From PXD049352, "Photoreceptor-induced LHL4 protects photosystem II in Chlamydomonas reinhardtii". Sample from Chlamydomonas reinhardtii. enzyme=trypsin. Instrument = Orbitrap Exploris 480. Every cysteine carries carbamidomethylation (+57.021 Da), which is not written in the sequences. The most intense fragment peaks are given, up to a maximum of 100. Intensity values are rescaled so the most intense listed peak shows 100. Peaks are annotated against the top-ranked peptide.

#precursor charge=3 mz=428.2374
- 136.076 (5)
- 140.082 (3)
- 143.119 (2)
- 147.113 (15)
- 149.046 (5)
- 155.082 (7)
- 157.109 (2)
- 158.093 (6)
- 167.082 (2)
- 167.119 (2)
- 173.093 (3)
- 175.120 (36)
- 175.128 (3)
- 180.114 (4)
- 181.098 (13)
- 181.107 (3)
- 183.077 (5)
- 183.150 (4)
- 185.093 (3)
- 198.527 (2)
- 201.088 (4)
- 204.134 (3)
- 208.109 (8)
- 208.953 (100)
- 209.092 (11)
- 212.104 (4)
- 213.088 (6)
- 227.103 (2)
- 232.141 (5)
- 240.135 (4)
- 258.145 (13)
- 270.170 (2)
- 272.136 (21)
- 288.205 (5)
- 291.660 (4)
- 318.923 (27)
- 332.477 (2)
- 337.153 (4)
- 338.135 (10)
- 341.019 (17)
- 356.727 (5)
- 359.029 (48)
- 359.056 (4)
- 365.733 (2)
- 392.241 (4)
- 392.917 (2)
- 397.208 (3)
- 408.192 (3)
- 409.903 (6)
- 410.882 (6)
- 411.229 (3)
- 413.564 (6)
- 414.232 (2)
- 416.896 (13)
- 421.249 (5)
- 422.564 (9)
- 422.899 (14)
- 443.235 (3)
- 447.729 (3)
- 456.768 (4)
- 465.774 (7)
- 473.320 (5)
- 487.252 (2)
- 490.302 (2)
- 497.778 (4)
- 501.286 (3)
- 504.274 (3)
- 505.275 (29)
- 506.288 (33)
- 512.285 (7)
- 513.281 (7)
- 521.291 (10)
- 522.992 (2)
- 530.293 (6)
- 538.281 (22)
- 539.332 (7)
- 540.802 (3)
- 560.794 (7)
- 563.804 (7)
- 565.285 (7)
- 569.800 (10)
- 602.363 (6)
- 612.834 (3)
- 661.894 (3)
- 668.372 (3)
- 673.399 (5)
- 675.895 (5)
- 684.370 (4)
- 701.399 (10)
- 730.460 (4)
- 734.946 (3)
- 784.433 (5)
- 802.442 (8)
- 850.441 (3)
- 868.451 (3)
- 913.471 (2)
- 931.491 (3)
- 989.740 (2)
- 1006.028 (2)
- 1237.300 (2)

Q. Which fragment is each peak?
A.
175.12: y1 +R
490.30: y4 +TIT
701.40: y6 +PN
506.29: y9++ +PGR
563.80: y10++ +D
272.14: b2 +RD
291.66: b5++ +PGR
397.21: b7++ +PN
447.73: b8++ +T
504.27: b9++ +I
157.11: y1-H2O
158.09: y1-NH3
684.37: y6-NH3
497.78: y9-NH3++
565.29: b5-NH3
422.56: precursor-NH3+++
422.90: precursor-NH3+++ iso1

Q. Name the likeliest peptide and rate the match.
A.
#1 RDPGRPNTITR	secure

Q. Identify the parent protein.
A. Uncharacterized protein (CHLRE_02g103500v5, A8I4H7), residues 63 to 73.